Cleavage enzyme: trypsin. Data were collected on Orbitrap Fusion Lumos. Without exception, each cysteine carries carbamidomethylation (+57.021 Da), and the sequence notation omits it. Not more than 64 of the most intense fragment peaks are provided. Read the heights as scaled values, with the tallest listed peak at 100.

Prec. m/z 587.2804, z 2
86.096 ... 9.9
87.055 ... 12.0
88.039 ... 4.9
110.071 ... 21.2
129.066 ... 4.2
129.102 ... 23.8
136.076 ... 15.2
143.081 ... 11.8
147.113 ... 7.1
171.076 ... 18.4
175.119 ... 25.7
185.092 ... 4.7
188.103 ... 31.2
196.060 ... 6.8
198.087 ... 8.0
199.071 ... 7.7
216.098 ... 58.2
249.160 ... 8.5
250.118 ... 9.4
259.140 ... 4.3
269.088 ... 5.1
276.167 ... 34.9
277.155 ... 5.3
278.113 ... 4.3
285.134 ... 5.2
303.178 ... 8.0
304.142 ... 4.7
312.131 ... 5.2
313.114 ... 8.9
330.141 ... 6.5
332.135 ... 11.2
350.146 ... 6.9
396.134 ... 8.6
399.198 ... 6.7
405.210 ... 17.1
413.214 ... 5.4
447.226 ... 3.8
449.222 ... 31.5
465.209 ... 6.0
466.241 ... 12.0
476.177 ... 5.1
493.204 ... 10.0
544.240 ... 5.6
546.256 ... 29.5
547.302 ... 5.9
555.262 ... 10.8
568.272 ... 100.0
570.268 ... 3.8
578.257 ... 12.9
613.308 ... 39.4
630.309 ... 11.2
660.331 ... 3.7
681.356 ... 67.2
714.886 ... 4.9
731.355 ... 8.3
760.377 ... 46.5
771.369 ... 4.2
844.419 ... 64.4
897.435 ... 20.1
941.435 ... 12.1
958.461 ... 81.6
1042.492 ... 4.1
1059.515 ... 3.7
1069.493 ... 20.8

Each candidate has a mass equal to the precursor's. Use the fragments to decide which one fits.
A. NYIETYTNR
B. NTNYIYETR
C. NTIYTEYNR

Choice B, NTNYIYETR.

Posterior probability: 0.99
Annotated peaks: 175.119 = y1, 276.167 = y2, 405.210 = y3, 568.272 = y4, 681.356 = y5, 844.419 = y6, 958.461 = y7, 1059.515 = y8, 216.098 = b2, 330.141 = b3, 493.204 = b4, 259.140 = y2-NH3, 941.435 = y7-NH3, 1042.492 = y8-NH3, 198.087 = b2-H2O, 199.071 = b2-NH3, 312.131 = b3-H2O, 313.114 = b3-NH3, 476.177 = b4-NH3, 87.055 = a1, 188.103 = a2, 465.209 = a4, 249.160 = internal YI-CO, 250.118 = internal NY-CO, 277.155 = internal YI, 278.113 = internal NY, 86.096 = imm L/I, 136.076 = imm Y